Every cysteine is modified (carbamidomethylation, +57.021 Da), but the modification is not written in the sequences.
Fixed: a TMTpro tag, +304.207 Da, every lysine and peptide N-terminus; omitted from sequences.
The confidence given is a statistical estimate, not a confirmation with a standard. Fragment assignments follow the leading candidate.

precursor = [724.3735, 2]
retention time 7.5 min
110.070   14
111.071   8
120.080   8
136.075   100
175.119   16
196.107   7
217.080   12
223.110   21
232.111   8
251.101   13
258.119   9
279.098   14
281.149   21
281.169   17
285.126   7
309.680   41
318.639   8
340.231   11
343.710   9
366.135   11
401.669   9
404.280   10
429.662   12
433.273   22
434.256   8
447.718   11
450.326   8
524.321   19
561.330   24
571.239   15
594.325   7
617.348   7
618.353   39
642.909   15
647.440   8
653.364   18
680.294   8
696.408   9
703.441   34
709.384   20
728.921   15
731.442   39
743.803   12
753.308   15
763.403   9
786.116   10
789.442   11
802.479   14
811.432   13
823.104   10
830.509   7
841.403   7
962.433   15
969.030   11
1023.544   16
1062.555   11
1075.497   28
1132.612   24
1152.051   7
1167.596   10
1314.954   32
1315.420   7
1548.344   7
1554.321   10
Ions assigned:
y2 +YV: 281.149
b1 +Q: 433.273
b2 +Q: 561.330
b3 +G: 618.353
b4 +L: 731.442
b5 +A: 802.479
b8 +SYD: 1167.596
a4: 703.441
immonium Y: 136.075
Suggested sequence: QQGLASYDYV
Confidence: 99%
Also possible: none close
PTMs: only the fixed ones | Calculated monoisotopic mass: 1446.7315 Da | Precursor mass error: +0.6 ppm | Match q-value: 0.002 | Protein's organism: Homo sapiens | Measured neutral mass: 1446.732 Da | Cleavage: one end was not made by the enzyme | Stretches of unproven order: S6-D8, Y9-V10

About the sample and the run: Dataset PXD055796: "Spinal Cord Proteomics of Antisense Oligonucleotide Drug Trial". The sample material stems from Homo sapiens. The proteins underwent trypsin digestion. Peptides were fragmented with HCD and the spectra were recorded on Orbitrap Astral.